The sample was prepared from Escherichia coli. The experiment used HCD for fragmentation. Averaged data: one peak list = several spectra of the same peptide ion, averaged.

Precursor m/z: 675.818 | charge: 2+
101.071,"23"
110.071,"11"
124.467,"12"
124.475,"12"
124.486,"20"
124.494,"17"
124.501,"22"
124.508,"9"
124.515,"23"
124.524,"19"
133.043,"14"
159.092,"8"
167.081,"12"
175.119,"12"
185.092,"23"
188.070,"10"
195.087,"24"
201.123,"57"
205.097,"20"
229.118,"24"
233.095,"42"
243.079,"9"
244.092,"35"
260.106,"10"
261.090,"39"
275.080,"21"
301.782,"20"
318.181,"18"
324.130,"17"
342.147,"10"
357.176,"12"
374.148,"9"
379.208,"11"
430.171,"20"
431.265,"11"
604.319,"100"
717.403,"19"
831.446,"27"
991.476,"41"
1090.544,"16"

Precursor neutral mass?
The calculation (m/z − 1.00728) × 2 returns 1349.621 Da.

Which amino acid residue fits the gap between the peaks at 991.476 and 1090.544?
The difference is 99.068, which corresponds to valine (V), residue mass 99.068.

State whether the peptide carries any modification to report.
Yes, the peptide bears carbamidomethylation on C4.

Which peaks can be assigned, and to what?
y1 +R 175.12
y3 +GF 379.21
y5 +PQ 604.32
y6 +L 717.40
y7 +N 831.45
y8 +C(+57.02) 991.48
y9 +V 1090.54
b2 +EM 261.09
b2-H2O 243.08
b3-H2O 342.15
a2 233.10
VC(+57.02)N internal 374.15
immonium Q 101.07
immonium C(cam) 133.04

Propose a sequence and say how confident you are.
EMVC(+57.02)NLPQGFR
Probability correct: 0.99
Close rivals: nothing close

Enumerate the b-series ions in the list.
b2.

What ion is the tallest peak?
That peak, m/z 604.319, is y5: the last 5 residues (PQGFR), charge 1+.

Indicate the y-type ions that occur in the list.
y1, y3, y5, y6, y7, y8 and y9.